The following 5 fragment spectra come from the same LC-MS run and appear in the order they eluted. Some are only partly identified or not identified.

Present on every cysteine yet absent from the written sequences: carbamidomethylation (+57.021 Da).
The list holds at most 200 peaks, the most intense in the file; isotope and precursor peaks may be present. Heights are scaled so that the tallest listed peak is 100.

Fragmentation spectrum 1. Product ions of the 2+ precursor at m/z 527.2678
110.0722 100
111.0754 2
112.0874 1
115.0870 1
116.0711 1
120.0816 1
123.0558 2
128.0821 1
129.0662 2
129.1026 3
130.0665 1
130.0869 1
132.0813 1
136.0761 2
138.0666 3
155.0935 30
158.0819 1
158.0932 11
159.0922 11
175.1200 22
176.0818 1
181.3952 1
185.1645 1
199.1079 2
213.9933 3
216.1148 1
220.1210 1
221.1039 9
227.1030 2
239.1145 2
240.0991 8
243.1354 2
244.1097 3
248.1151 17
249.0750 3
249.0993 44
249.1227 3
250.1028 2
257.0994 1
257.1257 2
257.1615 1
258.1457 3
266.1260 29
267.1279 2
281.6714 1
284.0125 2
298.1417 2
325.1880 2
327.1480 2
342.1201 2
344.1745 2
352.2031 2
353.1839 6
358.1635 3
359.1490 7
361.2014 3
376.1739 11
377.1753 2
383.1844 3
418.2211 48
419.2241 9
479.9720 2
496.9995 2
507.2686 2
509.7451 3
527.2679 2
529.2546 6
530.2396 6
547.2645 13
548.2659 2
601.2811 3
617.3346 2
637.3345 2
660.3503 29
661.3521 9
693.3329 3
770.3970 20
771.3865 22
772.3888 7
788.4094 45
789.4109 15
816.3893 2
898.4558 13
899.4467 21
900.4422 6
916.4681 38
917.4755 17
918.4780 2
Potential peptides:
- HQQLEGWR (99%)
Calculated mass: 1052.5152 Da
Stretches of unproven order: none
Peak identities: 110.0722 -> Imm-H; 111.0754 -> Imm-H 13C; 112.0874 -> Imm-R-17; 158.0932 -> y1-17; 159.0922 -> Imm-W; 175.1200 -> y1; 216.1148 -> int. GW-28; 243.1354 -> int. LE; 244.1097 -> int. GW; 248.1151 -> b2-18; 249.0993 -> b2-17; 250.1028 -> b2-17 13C; 257.1257 -> int. QQ; 266.1260 -> b2; 267.1279 -> b2 13C; 344.1745 -> y2-17; 361.2014 -> y2; 376.1739 -> b3-18; 377.1753 -> b3-18 13C; 418.2211 -> y3; 419.2241 -> y3 13C; 507.2686 -> b4; 527.2679 -> precursor^2; 529.2546 -> y4-18; 530.2396 -> y4-17; 547.2645 -> y4; 548.2659 -> y4 13C; 660.3503 -> y5; 661.3521 -> y5 13C; 693.3329 -> b6; 770.3970 -> y6-18; 771.3865 -> y6-17; 772.3888 -> y6-17 13C; 788.4094 -> y6; 789.4109 -> y6 13C; 898.4558 -> y7-18; 899.4467 -> y7-17; 900.4422 -> y7-17 13C; 916.4681 -> y7; 917.4755 -> y7 13C; 918.4780 -> y7 13C2

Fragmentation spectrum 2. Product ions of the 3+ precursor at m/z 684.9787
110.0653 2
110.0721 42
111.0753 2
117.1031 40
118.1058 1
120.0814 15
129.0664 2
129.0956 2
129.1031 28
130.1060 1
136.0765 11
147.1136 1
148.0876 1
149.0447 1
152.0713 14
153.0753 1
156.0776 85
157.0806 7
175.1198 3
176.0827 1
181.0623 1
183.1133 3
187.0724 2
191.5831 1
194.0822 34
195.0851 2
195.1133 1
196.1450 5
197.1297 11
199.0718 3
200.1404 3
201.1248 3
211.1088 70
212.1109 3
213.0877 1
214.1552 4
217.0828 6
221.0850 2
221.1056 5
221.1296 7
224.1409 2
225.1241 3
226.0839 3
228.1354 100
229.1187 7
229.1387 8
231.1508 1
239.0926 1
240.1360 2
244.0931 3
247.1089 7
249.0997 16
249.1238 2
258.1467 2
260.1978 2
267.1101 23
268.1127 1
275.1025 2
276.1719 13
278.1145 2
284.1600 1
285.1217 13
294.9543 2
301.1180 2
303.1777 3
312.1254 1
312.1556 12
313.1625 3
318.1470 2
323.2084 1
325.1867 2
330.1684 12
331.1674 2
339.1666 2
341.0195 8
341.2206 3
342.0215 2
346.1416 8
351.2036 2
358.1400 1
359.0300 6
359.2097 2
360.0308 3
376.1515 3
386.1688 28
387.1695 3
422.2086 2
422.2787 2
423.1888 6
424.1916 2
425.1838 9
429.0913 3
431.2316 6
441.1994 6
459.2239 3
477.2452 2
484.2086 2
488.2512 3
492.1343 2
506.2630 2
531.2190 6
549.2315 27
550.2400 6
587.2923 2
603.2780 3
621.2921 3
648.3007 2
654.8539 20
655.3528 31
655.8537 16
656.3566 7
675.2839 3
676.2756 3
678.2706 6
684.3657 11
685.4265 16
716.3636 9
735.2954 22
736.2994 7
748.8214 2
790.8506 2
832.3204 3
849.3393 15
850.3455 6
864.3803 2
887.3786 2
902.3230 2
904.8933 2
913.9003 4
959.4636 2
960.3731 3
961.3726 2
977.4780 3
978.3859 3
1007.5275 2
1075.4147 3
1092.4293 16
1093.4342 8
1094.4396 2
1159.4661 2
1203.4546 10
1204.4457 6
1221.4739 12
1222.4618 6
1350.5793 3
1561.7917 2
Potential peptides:
- VQIDTFKQ(deam)NENGEYTEH (90%)
- VQIDTFKQN(deam)ENGEYTEH (10%)
Positional isomers that this scan does not fully resolve.
Calculated mass: 2051.9072 Da
Stretches of unproven order: V1-Q2, D4-T5
Peak identities, taking the likeliest candidate: 110.0721 -> Imm-H; 111.0753 -> Imm-H 13C; 120.0814 -> Imm-F; 136.0765 -> Imm-Y; 156.0776 -> y1; 157.0806 -> y1 13C; 187.0724 -> int. GE; 199.0718 -> int. DT-18; 200.1404 -> a2; 201.1248 -> int. ID-28; 211.1088 -> b2-17; 212.1109 -> b2-17 13C; 217.0828 -> int. DT; 221.1296 -> int. TF-28; 228.1354 -> b2; 229.1187 -> int. ID; 229.1387 -> b2 13C; 244.0931 -> int. Q(deam)N; 249.1238 -> int. TF; 258.1467 -> int. KQ(deam); 267.1101 -> y2-18; 268.1127 -> y2-18 13C; 276.1719 -> int. FK; 285.1217 -> y2; 301.1180 -> int. ENG; 312.1556 -> int. IDT-18; 323.2084 -> b3-18; 330.1684 -> int. IDT; 341.2206 -> b3; 358.1400 -> int. NEN; 386.1688 -> y3; 387.1695 -> y3 13C; 506.2630 -> int. TFKQ(deam); 531.2190 -> y4-18; 549.2315 -> y4; 550.2400 -> y4 13C; 675.2839 -> y11^2; 678.2706 -> y5; 735.2954 -> y6; 736.2994 -> y6 13C; 748.8214 -> y12^2; 832.3204 -> y7-17; 849.3393 -> y7; 850.3455 -> y7 13C; 904.8933 -> y15-17^2; 960.3731 -> y8-18; 961.3726 -> y8-18 13C; 978.3859 -> y8; 1075.4147 -> y9-17; 1092.4293 -> y9; 1093.4342 -> y9 13C; 1094.4396 -> y9 13C2; 1203.4546 -> y10-18; 1221.4739 -> y10

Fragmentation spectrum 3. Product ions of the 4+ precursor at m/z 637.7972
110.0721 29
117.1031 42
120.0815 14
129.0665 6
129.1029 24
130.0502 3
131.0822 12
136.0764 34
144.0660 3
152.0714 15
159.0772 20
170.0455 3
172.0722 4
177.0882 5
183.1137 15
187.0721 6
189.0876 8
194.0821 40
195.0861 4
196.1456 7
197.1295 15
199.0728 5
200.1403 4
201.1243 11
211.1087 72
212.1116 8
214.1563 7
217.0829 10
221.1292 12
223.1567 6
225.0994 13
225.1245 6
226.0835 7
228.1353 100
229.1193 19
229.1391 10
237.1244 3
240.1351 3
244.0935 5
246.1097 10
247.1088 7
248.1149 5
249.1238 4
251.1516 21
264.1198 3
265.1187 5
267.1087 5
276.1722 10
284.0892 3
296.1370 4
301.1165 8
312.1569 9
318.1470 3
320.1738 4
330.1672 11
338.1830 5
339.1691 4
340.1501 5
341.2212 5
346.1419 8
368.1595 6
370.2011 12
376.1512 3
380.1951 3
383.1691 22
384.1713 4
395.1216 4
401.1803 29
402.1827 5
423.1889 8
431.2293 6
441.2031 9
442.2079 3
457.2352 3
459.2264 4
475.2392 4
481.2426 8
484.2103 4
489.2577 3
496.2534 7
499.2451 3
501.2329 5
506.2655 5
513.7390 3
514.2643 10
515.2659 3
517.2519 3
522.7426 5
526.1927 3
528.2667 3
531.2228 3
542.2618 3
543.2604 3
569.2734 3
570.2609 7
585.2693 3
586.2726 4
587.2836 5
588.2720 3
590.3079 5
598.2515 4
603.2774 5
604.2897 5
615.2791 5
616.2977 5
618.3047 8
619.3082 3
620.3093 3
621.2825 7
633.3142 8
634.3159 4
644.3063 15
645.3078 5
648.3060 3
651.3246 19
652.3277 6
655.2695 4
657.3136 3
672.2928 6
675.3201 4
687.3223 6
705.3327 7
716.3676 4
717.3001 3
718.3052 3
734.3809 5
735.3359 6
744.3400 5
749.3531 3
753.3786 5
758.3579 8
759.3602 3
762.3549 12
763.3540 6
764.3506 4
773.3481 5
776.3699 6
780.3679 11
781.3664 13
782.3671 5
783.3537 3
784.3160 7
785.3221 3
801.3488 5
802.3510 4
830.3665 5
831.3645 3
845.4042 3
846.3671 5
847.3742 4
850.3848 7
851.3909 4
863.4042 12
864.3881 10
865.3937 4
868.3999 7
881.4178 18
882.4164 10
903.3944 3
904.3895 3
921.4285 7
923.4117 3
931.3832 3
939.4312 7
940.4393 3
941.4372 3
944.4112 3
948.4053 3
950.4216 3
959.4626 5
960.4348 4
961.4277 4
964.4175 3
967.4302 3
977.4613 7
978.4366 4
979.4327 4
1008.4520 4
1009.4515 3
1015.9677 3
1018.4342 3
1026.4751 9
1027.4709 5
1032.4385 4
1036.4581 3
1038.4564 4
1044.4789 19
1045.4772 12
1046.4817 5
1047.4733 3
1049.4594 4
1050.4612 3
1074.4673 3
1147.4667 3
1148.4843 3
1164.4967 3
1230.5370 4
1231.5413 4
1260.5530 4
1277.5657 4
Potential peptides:
- VQIDTFKQNEN(deam)GEYTEHLHSAS (70%)
- VQIDTFKQN(deam)ENGEYTEHLHSAS (15%)
- VQIDTFKQ(deam)NENGEYTEHLHSAS (5%)
Positional isomers that this scan does not fully resolve.
Peak identities, taking the likeliest candidate: 110.0721 -> Imm-H; 120.0815 -> Imm-F; 136.0764 -> Imm-Y; 159.0772 -> y2-18; 177.0882 -> y2; 187.0721 -> int. GE; 189.0876 -> int. DT-28; 199.0728 -> int. DT-18; 200.1403 -> a2; 201.1243 -> int. ID-28; 211.1087 -> b2-17; 212.1116 -> b2-17 13C; 217.0829 -> int. DT; 221.1292 -> int. TF-28; 223.1567 -> int. HL-28; 225.0994 -> int. HS; 226.0835 -> int. NE-18; 228.1353 -> b2; 229.1193 -> int. ID; 229.1391 -> b2 13C; 237.1244 -> int. YT-28; 244.0935 -> int. NE; 246.1097 -> y3-18; 247.1088 -> int. YT-18; 249.1238 -> int. TF; 251.1516 -> int. HL; 264.1198 -> y3; 265.1187 -> int. YT; 267.1087 -> int. EH; 276.1722 -> int. FK; 296.1370 -> int. HSA; 312.1569 -> int. IDT-18; 320.1738 -> int. LHS-18; 330.1672 -> int. IDT; 338.1830 -> int. LHS; 341.2212 -> b3; 368.1595 -> int. TEH; 380.1951 -> int. EHL; 383.1691 -> y4-18; 384.1713 -> y4-18 13C; 401.1803 -> y4; 402.1827 -> y4 13C; 481.2426 -> int. TEHL; 496.2534 -> y5-18; 513.7390 -> y9-18^2; 514.2643 -> y5; 515.2659 -> y5 13C; 517.2519 -> int. EHLH; 522.7426 -> y9^2; 531.2228 -> int. YTEH; 633.3142 -> y6-18; 634.3159 -> y6-18 13C; 651.3246 -> y6; 652.3277 -> y6 13C; 744.3400 -> b13-17^2; 762.3549 -> b19^3; 780.3679 -> y7; 863.4042 -> y8-18; 881.4178 -> y8; 882.4164 -> y8 13C; 1026.4751 -> y9-18; 1027.4709 -> y9-18 13C; 1038.4564 -> y18-17^2; 1044.4789 -> y9; 1045.4772 -> y9 13C; 1046.4817 -> y9 13C2; 1230.5370 -> y11; 1231.5413 -> y11 13C

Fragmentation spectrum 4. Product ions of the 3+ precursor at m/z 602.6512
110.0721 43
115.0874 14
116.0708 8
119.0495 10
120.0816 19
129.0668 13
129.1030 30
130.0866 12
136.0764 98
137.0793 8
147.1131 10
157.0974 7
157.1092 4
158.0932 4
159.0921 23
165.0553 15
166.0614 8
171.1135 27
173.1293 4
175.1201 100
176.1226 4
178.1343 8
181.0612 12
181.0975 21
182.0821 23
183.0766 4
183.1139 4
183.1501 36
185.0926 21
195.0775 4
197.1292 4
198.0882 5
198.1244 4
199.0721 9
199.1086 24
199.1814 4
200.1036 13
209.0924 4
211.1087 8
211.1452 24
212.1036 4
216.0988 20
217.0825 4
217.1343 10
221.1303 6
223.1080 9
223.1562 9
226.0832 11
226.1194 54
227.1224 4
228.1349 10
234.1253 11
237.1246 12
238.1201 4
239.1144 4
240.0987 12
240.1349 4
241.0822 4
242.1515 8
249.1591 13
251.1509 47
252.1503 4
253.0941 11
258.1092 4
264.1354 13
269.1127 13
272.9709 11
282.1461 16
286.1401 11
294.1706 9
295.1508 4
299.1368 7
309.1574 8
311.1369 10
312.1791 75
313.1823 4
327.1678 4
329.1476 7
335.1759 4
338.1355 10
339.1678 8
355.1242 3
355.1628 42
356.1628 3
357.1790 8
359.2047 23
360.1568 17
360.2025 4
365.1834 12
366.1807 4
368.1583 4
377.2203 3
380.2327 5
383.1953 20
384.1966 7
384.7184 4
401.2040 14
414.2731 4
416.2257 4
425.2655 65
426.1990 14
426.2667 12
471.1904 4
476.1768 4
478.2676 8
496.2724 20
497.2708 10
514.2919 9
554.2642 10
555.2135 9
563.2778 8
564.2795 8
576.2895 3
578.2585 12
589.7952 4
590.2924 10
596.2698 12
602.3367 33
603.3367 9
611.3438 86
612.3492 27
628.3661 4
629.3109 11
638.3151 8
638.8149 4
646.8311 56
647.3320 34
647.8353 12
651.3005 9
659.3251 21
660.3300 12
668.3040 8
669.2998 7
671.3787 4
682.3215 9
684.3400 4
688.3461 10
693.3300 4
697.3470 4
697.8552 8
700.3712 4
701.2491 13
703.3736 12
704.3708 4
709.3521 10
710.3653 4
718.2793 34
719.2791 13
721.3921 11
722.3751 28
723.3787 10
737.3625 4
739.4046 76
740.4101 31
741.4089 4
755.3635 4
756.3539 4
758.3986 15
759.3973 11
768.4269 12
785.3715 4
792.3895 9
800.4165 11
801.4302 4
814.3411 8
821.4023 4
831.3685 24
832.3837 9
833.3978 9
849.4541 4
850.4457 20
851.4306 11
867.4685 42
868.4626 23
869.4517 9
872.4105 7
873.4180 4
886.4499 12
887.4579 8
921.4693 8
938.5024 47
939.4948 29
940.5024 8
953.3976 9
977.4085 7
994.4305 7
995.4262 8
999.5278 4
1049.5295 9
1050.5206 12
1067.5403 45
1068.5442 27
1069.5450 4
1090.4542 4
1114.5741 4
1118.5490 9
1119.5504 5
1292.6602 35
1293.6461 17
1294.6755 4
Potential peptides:
- LPTTTPQEAQQWLHR (99%)
Calculated mass: 1804.9220 Da
Stretches of unproven order: L1-P2, Q11-W12
Peak identities: 110.0721 -> Imm-H; 157.1092 -> y1-18; 158.0932 -> y1-17; 159.0921 -> Imm-W; 171.1135 -> int. PT-28; 175.1201 -> y1; 176.1226 -> y1 13C; 181.0975 -> int. PT-18; 183.1501 -> a2; 198.1244 -> int. PQ-28; 199.1086 -> int. PT; 200.1036 -> int. AQ; 211.1452 -> b2; 223.1562 -> int. LH-28; 226.1194 -> int. PQ; 227.1224 -> int. PQ 13C; 240.0987 -> int. QE-18; 251.1509 -> int. LH; 258.1092 -> int. QE; 294.1706 -> y2-18; 295.1508 -> y2-17; 309.1574 -> int. TPQ-18; 311.1369 -> int. QEA-18; 312.1791 -> y2; 313.1823 -> y2 13C; 327.1678 -> int. TPQ; 329.1476 -> int. QEA; 355.1628 -> int. PQE; 356.1628 -> int. PQE 13C; 401.2040 -> int. PTTT; 425.2655 -> y3; 426.1990 -> int. PQEA; 426.2667 -> y3 13C; 514.2919 -> b5; 554.2642 -> int. PQEAQ; 589.7952 -> y9-17^2; 611.3438 -> b6; 612.3492 -> b6 13C; 638.3151 -> y10-17^2; 638.8149 -> y10-17^2 13C; 646.8311 -> y10^2; 647.3320 -> y10^2 13C; 647.8353 -> y10^2 13C2; 682.3215 -> int. PQEAQQ; 688.3461 -> y11-18^2; 721.3921 -> b7-18; 722.3751 -> b7-17; 723.3787 -> b7-17 13C; 739.4046 -> b7; 740.4101 -> b7 13C; 741.4089 -> b7 13C2; 867.4685 -> y6; 921.4693 -> b9-18; 938.5024 -> y7; 1049.5295 -> b10-18; 1050.5206 -> b10-17; 1067.5403 -> b10; 1068.5442 -> b10 13C; 1069.5450 -> b10 13C2; 1292.6602 -> y10

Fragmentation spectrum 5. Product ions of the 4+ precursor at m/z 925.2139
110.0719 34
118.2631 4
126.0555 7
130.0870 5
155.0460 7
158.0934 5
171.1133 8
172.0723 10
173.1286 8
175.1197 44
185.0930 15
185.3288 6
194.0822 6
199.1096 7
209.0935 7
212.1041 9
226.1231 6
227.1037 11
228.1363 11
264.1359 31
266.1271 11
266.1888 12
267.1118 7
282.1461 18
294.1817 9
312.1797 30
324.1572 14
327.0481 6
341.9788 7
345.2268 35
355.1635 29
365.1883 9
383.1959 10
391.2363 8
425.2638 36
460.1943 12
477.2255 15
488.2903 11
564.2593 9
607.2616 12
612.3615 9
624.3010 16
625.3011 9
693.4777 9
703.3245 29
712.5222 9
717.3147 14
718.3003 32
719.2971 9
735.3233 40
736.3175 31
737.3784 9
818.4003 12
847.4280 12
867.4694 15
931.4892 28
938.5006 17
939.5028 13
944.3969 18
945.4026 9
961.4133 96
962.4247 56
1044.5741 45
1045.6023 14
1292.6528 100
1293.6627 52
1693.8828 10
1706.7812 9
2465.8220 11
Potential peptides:
- NGSPNHQPEPPPPVTDNLLPTTTPQEAQQWLHR isolated at M+1 (90%)
Calculated mass: 3695.8081 Da
Stretches of unproven order: N1-G2, S3-H6, P8-E9, P10-T23, P24-E26, Q28-W30
Peak identities: 110.0719 -> Imm-H; 155.0460 -> b2-17; 158.0934 -> y1-17; 171.1133 -> int. PT-28; 172.0723 -> b2; 175.1197 -> y1; 185.0930 -> int. SP; 199.1096 -> int. PT; 209.0935 -> int. PE-18; 212.1041 -> int. PN; 227.1037 -> int. PE; 228.1363 -> int. NL; 266.1271 -> int. HQ; 294.1817 -> int. PPV; 312.1797 -> y2; 324.1572 -> int. PEP; 355.1635 -> int. QPE; 391.2363 -> int. PPPV; 425.2638 -> y3; 477.2255 -> int. PNHQ; 488.2903 -> int. PPPPV; 607.2616 -> b6; 624.3010 -> int. PPVTDN; 625.3011 -> int. PPVTDN 13C; 717.3147 -> b7-18; 718.3003 -> b7-17; 719.2971 -> b7-17 13C; 735.3233 -> b7; 867.4694 -> y6; 938.5006 -> y7; 939.5028 -> y7 13C; 944.3969 -> b9-17; 945.4026 -> b9-17 13C; 961.4133 -> b9; 962.4247 -> b9 13C; 1292.6528 -> y10; 1293.6627 -> y10 13C

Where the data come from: The sample was taken from Homo sapiens. The data were collected using HCD fragmentation.